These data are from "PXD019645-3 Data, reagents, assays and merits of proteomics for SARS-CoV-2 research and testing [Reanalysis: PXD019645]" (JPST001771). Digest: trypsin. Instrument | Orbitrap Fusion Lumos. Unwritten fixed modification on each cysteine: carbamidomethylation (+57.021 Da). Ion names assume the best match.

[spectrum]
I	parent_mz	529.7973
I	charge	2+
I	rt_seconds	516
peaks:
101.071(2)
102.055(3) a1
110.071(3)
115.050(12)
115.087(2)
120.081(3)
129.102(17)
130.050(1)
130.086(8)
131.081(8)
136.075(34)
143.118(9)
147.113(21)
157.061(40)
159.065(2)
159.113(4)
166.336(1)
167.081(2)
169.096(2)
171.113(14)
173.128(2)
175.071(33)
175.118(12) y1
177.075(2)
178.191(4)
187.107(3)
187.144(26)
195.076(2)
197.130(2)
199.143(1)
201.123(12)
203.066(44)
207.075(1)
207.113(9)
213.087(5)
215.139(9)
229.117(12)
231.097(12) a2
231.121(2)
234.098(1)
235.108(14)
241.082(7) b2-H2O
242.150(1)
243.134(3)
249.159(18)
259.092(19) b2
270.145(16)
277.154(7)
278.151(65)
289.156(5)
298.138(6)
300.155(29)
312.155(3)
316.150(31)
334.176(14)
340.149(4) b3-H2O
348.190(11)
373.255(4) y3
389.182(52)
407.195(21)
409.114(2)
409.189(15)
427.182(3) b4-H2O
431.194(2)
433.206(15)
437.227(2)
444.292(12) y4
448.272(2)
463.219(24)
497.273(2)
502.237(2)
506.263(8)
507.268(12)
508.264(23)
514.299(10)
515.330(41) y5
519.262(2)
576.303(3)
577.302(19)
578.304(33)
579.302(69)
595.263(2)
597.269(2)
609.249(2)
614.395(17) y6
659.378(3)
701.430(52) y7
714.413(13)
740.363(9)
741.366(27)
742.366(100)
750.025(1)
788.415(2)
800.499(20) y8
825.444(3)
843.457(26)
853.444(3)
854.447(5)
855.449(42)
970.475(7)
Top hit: EEVSVAAVVR
Estimated confidence: firm
Intensity explained: 15% | Cleavages seen: 7 of 9 | Stretches of unproven order: none